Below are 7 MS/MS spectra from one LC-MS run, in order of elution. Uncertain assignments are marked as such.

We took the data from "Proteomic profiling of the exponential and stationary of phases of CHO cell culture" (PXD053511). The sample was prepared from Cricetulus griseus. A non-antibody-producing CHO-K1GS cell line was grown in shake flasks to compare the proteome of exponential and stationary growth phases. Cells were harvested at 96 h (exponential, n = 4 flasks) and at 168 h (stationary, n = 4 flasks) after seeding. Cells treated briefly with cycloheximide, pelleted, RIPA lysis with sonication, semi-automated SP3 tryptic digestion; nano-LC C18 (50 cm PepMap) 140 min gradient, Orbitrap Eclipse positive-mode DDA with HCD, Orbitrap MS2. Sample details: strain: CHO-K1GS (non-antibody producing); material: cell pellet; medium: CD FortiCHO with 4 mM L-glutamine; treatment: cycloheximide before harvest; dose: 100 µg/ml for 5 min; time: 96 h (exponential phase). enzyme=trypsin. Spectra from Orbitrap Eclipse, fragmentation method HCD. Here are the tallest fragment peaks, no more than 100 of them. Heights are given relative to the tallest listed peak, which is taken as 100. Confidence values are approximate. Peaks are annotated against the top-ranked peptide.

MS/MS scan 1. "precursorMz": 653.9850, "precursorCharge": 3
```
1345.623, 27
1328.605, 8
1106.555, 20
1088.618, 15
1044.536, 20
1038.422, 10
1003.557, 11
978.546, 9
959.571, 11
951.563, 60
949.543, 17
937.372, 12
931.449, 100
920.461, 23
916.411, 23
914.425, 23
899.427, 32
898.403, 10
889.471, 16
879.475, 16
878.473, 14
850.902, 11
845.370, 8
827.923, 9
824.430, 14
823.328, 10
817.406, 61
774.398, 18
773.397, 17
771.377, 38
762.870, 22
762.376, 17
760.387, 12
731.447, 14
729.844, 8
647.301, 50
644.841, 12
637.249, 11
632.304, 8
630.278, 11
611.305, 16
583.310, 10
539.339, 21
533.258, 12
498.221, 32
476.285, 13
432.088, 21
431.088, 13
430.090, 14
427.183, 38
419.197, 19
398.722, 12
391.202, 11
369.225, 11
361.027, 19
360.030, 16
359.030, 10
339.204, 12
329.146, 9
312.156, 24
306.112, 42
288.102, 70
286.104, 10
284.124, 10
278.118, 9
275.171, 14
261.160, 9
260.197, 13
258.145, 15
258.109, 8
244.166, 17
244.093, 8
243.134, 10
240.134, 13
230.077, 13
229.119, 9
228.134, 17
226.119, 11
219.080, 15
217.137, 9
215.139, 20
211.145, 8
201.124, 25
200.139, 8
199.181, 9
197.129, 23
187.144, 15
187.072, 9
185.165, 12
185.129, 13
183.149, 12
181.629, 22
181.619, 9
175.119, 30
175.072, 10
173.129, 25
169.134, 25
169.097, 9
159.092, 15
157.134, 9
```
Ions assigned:
175.072: b2
258.145: y2-NH3
275.171: y2
278.118: a3
288.102: b3-H2O
306.112: b3
312.156: int PVD
391.202: a4
419.197: b4
427.183: int PVDD
498.221: int PVDDA
533.258: y4
611.305: int PVDDAI
630.278: y5-NH3
647.301: y5
760.387: y6
762.376: y14-H2O++
762.870: y14-NH3++
771.377: y14++
817.406: y7
827.923: y15++
845.370: b8
898.403: b9-H2O
914.425: y8-NH3
916.411: b9
931.449: y8
1044.536: y9
1328.605: y12-NH3
1345.623: y12
Candidate peptides:
1) SSMLPVDDAINGLNEEQK, 0.99
Modifications: none
Species: Cricetulus griseus
Termini: one end was not made by the enzyme

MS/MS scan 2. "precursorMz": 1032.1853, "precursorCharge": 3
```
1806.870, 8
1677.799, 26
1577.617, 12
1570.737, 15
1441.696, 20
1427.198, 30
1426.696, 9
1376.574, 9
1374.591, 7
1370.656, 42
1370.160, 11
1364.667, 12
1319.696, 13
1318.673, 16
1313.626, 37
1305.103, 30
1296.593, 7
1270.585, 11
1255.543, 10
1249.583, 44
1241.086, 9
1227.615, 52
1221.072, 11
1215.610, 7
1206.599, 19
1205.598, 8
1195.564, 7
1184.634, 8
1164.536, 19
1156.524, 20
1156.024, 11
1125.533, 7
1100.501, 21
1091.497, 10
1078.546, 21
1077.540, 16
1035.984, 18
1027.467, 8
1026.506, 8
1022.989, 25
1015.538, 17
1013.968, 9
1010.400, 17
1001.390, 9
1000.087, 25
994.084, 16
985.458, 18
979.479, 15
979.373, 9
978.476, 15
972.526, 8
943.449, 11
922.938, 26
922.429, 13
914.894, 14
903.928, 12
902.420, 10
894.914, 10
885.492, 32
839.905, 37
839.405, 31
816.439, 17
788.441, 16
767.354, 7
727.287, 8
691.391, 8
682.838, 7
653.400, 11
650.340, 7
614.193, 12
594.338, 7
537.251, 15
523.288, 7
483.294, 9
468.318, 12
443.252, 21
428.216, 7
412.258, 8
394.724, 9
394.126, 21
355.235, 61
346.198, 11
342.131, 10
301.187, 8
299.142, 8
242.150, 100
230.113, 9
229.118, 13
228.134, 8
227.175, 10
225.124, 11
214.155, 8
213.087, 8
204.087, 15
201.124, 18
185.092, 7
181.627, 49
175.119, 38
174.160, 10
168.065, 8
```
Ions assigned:
175.119: y1
185.092: int PS
201.124: int SL
213.087: int PD
214.155: a2
225.124: b2-NH3
227.175: int IL
242.150: b2
355.235: b3
412.258: int ILQG
428.216: int GLQE
468.318: b4
483.294: int QILQ
653.400: b6
682.838: y12++
816.439: y7
839.405: y15++
839.905: y15++ M+1
894.914: y16-H2O++
903.928: y16++
985.458: y17++
1015.538: y9
1027.467: y18-NH3++
1035.984: y18++
1091.497: y19-H2O++
1100.501: y19++
1156.024: y20-NH3++
1156.524: y20-NH3++ M+1
1164.536: y20++
1221.072: y21++
1227.615: y11
1241.086: y22-NH3++
1249.583: y22++
1305.103: y23-NH3++
1313.626: y23++
1364.667: y12
1370.160: y24++
1370.656: y24++ M+1
1426.696: y25++
1427.198: y25++ M+1
1677.799: y15
Candidate peptides:
1) IQILQGLQETYEPSEHPDQAPC(+57.02)SLIAR selected as M+1, 0.99
Modifications: carbamidomethylation on C22
Species: Cricetulus griseus

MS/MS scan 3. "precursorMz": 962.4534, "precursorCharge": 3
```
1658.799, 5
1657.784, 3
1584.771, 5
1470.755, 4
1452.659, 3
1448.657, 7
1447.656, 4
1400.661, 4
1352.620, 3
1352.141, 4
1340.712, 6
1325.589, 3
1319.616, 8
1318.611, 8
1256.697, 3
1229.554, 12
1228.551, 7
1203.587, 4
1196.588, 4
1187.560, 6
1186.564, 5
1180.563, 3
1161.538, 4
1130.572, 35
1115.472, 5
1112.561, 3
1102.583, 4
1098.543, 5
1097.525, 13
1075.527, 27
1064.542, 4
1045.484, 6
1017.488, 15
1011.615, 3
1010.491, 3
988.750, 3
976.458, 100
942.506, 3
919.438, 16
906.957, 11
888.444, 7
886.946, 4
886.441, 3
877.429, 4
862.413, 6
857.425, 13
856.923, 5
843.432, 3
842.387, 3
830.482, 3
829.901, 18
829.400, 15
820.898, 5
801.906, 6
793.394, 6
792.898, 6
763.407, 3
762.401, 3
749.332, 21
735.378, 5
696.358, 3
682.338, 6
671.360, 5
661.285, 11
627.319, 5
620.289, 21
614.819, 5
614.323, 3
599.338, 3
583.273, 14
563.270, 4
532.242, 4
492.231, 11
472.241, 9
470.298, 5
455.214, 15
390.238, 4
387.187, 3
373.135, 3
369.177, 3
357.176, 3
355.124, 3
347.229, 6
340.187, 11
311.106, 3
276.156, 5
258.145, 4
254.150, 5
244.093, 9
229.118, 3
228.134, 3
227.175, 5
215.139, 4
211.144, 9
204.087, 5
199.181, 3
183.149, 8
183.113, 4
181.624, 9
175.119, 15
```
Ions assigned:
183.113: b2-H3PO4
183.149: int LP-CO
211.144: int LP
228.134: int QV
229.118: int VE
244.093: int DQ
254.150: b3-H3PO4
258.145: y2-H2O
276.156: y2
340.187: int ELP
355.124: int EDQ-H2O
357.176: int GGLE
369.177: b4-H3PO4
373.135: int EDQ
387.187: y3-H2O
455.214: int PLED
470.298: int KVEL
492.231: y4
532.242: b5-H3PO4
563.270: y5
583.273: int PLEDQ
614.323: b11-H3PO4++
620.289: y6
661.285: b6-H3PO4
682.338: int PLEDQV
735.378: b13-H3PO4++
749.332: y7
792.898: b14-H3PO4++
793.394: b14-H3PO4++ M+1
829.400: y16++
829.901: y16++ M+1
856.923: b15-H3PO4++
862.413: y8
877.429: y17-NH3++
888.444: b8-H3PO4
919.438: y9
976.458: y10
1017.488: b9-H3PO4
1075.527: y11
1115.472: b9
1130.572: b10-H3PO4
1186.564: y12-NH3
1187.560: y12-NH3 M+1
1203.587: y12
1228.551: b10
1318.611: y13
1319.616: y13 M+1
1340.712: b12-H3PO4
1447.656: y14
1584.771: b14-H3PO4
1657.784: y16
1658.799: y16 M+1
Candidate peptides:
1) LS(+79.97)ADYEKVELPLEDQVGGLEGASEEK, 0.98
Modifications: phosphorylation on S2

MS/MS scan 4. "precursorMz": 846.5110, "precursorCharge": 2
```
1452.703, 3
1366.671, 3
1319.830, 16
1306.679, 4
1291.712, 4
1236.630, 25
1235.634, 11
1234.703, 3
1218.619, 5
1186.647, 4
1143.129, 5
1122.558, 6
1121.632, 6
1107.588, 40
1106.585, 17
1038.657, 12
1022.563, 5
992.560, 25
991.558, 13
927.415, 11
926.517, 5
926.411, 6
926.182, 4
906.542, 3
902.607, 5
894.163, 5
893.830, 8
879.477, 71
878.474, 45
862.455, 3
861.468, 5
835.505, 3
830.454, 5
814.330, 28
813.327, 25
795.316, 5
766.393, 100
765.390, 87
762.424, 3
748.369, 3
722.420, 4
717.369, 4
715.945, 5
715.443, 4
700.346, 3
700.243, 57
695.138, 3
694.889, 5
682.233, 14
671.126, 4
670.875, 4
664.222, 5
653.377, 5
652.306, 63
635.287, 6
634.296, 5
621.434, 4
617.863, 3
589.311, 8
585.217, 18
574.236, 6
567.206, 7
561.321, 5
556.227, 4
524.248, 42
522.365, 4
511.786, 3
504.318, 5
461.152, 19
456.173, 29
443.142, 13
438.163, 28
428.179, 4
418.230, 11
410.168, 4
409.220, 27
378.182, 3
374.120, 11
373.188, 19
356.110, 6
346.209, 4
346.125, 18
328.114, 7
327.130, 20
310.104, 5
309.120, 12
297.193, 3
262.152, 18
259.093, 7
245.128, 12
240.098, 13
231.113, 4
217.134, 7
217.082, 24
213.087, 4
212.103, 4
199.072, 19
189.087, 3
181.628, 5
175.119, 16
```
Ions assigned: no assignments
Candidate peptides: unknown

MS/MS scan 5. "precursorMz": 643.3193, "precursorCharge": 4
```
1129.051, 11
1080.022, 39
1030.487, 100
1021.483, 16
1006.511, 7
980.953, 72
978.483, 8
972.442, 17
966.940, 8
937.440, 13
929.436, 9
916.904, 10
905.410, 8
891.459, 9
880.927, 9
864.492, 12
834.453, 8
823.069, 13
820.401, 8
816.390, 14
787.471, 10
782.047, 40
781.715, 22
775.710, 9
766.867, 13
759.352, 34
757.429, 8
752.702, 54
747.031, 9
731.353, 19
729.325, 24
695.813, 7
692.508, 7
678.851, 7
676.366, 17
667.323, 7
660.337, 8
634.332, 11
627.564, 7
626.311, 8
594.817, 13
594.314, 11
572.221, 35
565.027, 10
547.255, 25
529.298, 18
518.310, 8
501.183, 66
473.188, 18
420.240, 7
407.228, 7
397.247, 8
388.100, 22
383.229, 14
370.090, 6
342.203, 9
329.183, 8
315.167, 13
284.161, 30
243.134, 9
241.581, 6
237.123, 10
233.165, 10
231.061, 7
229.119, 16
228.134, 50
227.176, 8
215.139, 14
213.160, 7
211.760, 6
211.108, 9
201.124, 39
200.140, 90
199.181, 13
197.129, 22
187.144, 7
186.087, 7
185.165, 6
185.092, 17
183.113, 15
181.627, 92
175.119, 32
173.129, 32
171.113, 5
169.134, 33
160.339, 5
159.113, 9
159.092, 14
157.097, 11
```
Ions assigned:
200.140: a2
211.108: b2-NH3
228.134: b2
284.161: int SPV
315.167: b3
383.229: int SPVV
397.247: int LSPV
529.298: y5
626.311: int PVVSNE
676.366: y6
759.352: y13++
891.459: y8
937.440: y16++
972.442: y17-NH3++
980.953: y17++
1030.487: y18++
1080.022: y19++
Candidate peptides:
1) NLSPVVSNELLEQAFSQFGPVEK, carrying a calcium ion in place of two protons (+37.947 Da) at an undetermined site, 0.40
2) another sequence or form, 0.60

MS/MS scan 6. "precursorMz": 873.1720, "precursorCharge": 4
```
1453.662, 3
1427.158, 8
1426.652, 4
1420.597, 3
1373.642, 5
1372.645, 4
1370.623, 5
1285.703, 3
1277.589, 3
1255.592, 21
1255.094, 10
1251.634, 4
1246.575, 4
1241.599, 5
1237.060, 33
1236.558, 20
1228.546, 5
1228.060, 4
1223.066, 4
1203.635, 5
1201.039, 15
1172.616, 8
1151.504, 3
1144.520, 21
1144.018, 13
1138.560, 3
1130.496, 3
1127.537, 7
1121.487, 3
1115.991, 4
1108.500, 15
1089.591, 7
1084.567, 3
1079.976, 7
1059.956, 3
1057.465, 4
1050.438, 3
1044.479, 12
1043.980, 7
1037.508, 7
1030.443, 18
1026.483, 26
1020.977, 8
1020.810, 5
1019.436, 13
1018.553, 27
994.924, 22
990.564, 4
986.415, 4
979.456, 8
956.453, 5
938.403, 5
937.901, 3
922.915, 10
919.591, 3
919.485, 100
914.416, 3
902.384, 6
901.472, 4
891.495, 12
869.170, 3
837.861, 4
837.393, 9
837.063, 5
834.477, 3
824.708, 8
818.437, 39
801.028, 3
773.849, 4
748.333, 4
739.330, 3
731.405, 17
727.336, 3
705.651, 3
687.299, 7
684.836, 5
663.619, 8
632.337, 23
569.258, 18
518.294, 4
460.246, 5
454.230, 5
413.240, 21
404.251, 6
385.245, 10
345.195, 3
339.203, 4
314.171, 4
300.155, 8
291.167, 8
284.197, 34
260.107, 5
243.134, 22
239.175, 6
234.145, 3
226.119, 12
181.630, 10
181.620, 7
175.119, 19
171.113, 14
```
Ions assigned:
171.113: b2
234.145: y2
284.197: b3
291.167: y3
339.203: int PQI
385.245: a4
404.251: y4
413.240: b4
454.230: int PQID
460.246: y9++
518.294: y5
569.258: int PQIDD
632.337: y6
731.405: y7
818.437: y8
901.472: y9-H2O
919.485: y9
956.453: y18++
1018.553: y10
1020.977: y19++
1089.591: y11
1203.635: y12
1246.575: y24-NH3++
1255.094: y24++
1255.592: y24++ M+1
1426.652: y27++
1427.158: y27++ M+1
Candidate peptides:
1) GLLEPQIDDPGSNLEEVIEEANAVTSVNNLGSK plus a calcium ion in place of two protons (+37.947 Da), site not determined, 0.90

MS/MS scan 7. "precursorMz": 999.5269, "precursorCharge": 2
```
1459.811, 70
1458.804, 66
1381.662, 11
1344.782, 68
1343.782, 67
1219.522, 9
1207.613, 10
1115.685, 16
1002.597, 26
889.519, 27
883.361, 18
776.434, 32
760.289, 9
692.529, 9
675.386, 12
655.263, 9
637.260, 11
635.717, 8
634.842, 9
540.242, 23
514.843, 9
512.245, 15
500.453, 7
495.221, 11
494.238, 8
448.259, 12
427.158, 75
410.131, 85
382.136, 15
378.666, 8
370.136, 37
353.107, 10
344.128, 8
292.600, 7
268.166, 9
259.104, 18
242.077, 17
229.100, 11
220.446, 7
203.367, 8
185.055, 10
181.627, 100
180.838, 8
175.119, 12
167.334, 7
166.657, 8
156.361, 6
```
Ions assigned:
185.055: b2
229.100: int PM
242.077: b3
344.128: int DPM
353.107: b4-NH3
370.136: b4
410.131: b5-NH3
427.158: b5
448.259: y4
512.245: a6
540.242: b6
637.260: b7-H2O
655.263: b7
675.386: y6
776.434: y7
883.361: b9
889.519: y8
1002.597: y9
1115.685: y10
1343.782: y12
1344.782: y12 M+1
1458.804: y13
1459.811: y13 M+1
Candidate peptides:
1) SN(-17.03)GQGIDPMLLLTNLGMIK, 0.50
2) SNGQ(-17.03)GIDPMLLLTNLGMIK, 0.20
3) another sequence or form, 0.30